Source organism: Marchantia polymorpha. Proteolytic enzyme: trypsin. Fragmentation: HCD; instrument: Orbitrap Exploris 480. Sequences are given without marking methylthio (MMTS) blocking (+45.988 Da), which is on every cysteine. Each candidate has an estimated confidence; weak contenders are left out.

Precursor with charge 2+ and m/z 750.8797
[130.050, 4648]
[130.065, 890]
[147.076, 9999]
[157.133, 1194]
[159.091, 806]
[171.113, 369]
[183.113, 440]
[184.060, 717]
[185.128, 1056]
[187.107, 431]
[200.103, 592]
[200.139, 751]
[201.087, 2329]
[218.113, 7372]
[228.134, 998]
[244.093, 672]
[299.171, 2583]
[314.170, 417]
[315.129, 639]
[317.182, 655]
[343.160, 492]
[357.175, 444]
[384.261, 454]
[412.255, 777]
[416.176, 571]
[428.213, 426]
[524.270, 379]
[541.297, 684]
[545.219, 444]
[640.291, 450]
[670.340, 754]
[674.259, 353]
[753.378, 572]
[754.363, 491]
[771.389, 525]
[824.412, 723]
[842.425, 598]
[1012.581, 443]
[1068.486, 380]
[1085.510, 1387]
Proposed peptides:
#1 ALNLEETAQDVVAQ, 99%
Elemental formula: C63H105N17O25
Precursor error: -1.3 ppm
Bond coverage: 11 of 13
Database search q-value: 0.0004
Taxon: Marchantia polymorpha
Peptide ends: one end was not made by the enzyme
Ions assigned: 130.05 is y1-NH3 | 147.08 is y1 | 157.13 is a2 | 171.11 is internal-VA | 185.13 is b2 | 200.10 is y2-H2O | 200.14 is internal-LN-CO | 201.09 is y2-NH3 | 218.11 is y2 | 228.13 is internal-LN | 244.09 is internal-QD | 299.17 is b3 | 314.17 is internal-DVV | 315.13 is internal-AQD | 317.18 is y3 | 343.16 is internal-QDV | 357.18 is internal-NLE | 384.26 is a4 | 412.26 is b4 | 416.18 is internal-TAQD | 524.27 is b5-NH3 | 541.30 is b5 | 670.34 is b6 | 753.38 is b7-H2O | 754.36 is b7-NH3 | 771.39 is b7 | 824.41 is b8-H2O | 842.43 is b8 | 1068.49 is b10-NH3 | 1085.51 is b10